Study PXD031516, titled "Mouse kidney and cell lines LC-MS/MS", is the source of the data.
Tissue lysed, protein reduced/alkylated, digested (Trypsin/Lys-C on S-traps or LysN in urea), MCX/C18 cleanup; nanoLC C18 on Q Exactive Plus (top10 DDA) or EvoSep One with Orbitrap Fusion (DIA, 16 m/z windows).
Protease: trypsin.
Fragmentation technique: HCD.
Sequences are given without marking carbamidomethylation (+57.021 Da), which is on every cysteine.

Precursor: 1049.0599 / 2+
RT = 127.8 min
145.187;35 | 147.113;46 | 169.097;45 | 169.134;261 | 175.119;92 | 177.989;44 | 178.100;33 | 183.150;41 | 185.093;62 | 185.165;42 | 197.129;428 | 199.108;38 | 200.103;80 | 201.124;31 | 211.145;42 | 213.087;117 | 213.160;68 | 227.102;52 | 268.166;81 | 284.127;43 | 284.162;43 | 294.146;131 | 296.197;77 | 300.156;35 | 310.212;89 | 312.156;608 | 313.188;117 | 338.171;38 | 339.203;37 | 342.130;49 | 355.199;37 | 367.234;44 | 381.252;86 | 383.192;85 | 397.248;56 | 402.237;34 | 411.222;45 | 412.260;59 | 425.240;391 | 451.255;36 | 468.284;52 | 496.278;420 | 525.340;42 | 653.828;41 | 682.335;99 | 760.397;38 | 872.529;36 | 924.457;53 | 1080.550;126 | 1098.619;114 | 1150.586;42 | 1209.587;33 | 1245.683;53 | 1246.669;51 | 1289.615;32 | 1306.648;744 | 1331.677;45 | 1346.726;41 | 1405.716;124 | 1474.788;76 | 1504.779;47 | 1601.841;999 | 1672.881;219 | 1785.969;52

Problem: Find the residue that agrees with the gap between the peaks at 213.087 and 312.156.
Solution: It works out to 99.069, which fits valine (V) (residue mass 99.068).

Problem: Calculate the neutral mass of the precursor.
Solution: First m/z − 1.00728, then × 2: 2096.105 Da.

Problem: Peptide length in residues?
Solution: Length: 19 residues.

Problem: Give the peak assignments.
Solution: 1601.84 (y14), 1306.65 (y11), 312.16 (b3), 197.13 (internal PV), 496.28 (b5), 425.24 (b4), 169.13 (internal PV-CO), 1672.88 (y15), 294.15 (b3-H2O), 1080.55 (y9), 1405.72 (y12), 213.09 (b2), 682.34 (y5), 175.12 (y1), 310.21 (internal PVL), 381.25 (internal PVLA), 383.19 (internal VPEG), 268.17 (internal APV), 296.20 (internal PVV), 213.16 (internal VL), 185.09 (a2), 397.25 (a4), 924.46 (y7), 468.28 (a5), 227.10 (internal PE), 1785.97 (y16), 1504.78 (y13), 169.10 (internal AP), 367.23 (internal APVV), 284.16 (a3), 185.17 (internal VL-CO), 653.83 (y11(2+)), 199.11 (internal PE-CO), 1209.59 (y10), 1289.62 (y11-NH3)

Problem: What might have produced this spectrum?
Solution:
#1 DPVLAPVVPEGVLEYCLAR (0.99)

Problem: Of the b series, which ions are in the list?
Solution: b2, b3, b4 and b5.

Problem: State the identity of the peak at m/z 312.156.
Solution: m/z 312.156: b3, the first 3 residues (DPV), charge 1+.

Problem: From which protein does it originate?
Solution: Nucleolar pre-ribosomal-associated protein 1 (Urb1, Q571H0), residues 1205 to 1223.

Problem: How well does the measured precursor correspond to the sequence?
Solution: The theoretical m/z is 1049.0561, which gives an error of +3.6 ppm.